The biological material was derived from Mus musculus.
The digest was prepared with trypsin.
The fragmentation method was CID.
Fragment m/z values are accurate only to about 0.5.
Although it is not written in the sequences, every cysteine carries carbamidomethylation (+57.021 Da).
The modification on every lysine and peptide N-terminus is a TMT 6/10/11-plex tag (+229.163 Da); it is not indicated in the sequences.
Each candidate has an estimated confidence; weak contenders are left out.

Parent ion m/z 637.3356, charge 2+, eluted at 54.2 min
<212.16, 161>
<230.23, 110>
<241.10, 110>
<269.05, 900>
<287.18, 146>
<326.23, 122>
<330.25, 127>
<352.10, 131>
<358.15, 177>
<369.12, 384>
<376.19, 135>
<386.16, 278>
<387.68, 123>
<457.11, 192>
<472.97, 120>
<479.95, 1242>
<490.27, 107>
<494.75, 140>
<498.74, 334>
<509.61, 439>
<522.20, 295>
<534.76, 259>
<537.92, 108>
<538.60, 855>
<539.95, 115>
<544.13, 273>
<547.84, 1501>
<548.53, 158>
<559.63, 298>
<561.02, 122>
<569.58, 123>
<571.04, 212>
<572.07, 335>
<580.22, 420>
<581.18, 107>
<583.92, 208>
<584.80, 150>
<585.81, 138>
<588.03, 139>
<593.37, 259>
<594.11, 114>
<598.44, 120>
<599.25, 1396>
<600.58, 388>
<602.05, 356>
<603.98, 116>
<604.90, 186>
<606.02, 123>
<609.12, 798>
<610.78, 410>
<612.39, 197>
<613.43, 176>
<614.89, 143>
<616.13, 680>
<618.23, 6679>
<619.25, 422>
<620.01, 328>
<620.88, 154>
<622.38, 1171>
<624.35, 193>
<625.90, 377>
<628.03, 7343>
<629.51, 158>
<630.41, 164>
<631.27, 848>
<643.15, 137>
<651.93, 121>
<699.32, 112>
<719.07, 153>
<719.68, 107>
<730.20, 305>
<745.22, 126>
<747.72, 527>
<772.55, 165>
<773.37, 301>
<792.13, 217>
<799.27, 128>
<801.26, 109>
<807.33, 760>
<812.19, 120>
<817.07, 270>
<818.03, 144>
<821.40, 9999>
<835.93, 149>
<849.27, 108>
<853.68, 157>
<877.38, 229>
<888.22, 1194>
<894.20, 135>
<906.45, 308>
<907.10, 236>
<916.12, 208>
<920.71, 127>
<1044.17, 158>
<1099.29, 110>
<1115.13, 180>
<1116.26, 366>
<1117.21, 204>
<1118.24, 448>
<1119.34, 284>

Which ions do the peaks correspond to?
mz,ion
386.16,y4
544.13,b3
631.27,b4
888.22,b6
369.12,y4-NH3
628.03,prec-H2O(2+)

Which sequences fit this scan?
{"GAWSWAPGGR": "almost certain, 99%"}

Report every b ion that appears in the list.
b3, b4 and b6.

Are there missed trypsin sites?
Count: 0.